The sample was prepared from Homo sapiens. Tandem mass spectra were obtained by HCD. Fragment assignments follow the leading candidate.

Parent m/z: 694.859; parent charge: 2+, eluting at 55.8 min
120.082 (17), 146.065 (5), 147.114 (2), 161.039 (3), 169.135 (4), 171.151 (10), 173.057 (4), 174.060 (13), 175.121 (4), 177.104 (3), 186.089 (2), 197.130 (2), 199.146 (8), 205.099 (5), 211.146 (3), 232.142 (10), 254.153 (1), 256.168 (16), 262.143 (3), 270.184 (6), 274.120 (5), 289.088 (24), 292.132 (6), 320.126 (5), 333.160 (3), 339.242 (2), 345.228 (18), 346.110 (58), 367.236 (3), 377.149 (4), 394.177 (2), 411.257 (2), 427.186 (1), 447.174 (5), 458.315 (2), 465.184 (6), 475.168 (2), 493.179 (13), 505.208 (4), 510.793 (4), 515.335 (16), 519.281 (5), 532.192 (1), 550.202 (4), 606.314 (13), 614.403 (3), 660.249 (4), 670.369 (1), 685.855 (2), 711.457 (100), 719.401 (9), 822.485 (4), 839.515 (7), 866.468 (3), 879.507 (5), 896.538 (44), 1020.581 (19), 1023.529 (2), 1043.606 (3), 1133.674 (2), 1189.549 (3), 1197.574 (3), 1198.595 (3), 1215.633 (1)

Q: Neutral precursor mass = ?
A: Multiplying (m/z − 1.00728) by 2 gives a neutral mass of 1387.703 Da.

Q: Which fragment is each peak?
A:
* 175.121 = y1
* 232.142 = y2
* 345.228 = y3
* 458.315 = y4
* 515.335 = y5
* 614.403 = y6
* 711.457 = y7
* 839.515 = y8
* 896.538 = y9
* 1043.606 = y10
* 174.060 = b1
* 289.088 = b2
* 346.110 = b3
* 493.179 = b4
* 550.202 = b5
* 822.485 = y8-NH3
* 879.507 = y9-NH3
* 475.168 = b4-H2O
* 532.192 = b5-H2O
* 660.249 = b6-H2O
* 1197.574 = b12-NH3
* 146.065 = a1
* 465.184 = a4
* 685.855 = precursor-H2O++
* 169.135 = PV-CO internal
* 173.057 = DG internal
* 177.104 = GF-CO internal
* 186.089 = GQ internal
* 197.130 = PV internal
* 205.099 = GF internal
* 254.153 = PVG internal
* 270.184 = VGI internal
* 320.126 = DGF internal
* 333.160 = FGQ internal
* 367.236 = PVGI internal
* 377.149 = DGFG internal
* 120.082 = imm F

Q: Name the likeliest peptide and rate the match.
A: [Acetyl]-MDGFGQPVGILGR
Certainty: 0.99

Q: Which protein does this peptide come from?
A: Kinesin-associated protein 3 (KIFAP3, Q92845), residues 761 to 773.

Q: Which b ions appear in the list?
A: b1, b2, b3, b4 and b5.

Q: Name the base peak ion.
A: That peak, m/z 711.457, is y7: the last 7 residues (PVGILGR), charge 1+.